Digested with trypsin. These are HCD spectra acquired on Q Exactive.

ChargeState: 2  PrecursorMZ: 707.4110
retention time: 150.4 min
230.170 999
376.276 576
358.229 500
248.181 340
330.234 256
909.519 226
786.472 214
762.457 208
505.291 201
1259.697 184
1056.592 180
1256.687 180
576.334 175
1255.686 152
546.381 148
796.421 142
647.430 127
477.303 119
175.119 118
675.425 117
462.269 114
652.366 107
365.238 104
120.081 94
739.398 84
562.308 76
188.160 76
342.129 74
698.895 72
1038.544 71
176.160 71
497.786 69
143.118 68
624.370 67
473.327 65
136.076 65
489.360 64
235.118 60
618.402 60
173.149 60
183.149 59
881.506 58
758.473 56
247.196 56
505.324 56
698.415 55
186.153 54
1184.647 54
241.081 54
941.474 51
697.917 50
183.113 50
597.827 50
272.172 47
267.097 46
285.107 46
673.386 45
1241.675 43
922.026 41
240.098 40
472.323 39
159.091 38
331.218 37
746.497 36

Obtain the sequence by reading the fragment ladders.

Taking the precursor at m/z 707.4110 with its charge of 2+, we get a neutral mass of 1412.807 Da.

Reading the y ions from the C-terminus, with water plus a proton (19.018) as the start:
y1 376.276: +357.258 = K(+229.16)
y2 505.324: +129.048 = E
y3 618.402: +113.078 = L/I
y4 675.425: +57.023 = G
y5 762.457: +87.032 = S
y7 1056.592: +294.135 = a gap consistent with F + F
From the final y ion to the full peptide (MH+): 357.22 = Q with the terminal +229.16

Series: b; read from: N-terminus; start: a proton (1.007):
b1 358.229: +357.222 = Q with the terminal +229.16
b2 505.291: +147.062 = F
b3 652.366: +147.075 = F
b4 739.398: +87.032 = S
b5 796.421: +57.023 = G
b7 1038.544: +242.123 = a gap that could be E + L/I
Subtract the last b ion from the whole peptide (MH+, less water): 357.26 = K(+229.16)

We match the spectrum to [TMT6plex]-QFFSGIEK[TMT6plex], calculated mass 1412.807 Da. Note that the steps do not separate L from I.

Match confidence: 0.99
Labelled peaks: 120.081: immonium F, 230.170: whole tag, 330.234: a1, 358.229: b1, 376.276: y1, 477.303: a2, 505.291: b2, 505.324: y2, 618.402: y3, 624.370: a3, 652.366: b3, 675.425: y4, 698.895: precursor-NH3²⁺, 739.398: b4, 762.457: y5, 796.421: b5, 1038.544: b7, 1056.592: y7